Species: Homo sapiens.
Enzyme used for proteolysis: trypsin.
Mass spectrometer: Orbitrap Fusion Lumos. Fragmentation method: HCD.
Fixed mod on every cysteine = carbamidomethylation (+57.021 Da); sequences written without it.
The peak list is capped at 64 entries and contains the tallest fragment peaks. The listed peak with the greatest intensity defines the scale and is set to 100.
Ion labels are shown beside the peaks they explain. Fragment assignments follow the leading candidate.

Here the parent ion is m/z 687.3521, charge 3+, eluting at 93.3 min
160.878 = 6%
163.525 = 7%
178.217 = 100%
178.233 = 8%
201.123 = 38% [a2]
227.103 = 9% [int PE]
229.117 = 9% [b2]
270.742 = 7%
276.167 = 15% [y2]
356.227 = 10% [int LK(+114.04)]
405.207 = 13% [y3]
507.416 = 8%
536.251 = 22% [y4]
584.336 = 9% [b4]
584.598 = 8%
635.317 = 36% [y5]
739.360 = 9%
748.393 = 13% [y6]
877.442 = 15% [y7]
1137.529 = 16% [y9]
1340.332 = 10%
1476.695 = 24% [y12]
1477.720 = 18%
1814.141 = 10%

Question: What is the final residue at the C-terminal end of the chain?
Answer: The residue is arginine (R).

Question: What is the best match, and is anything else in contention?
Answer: DILK(+114.04)PEIMEEIVMETR
Confidence in the match: 99%

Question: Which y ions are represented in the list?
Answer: y2, y3, y4, y5, y6, y7, y9 and y12.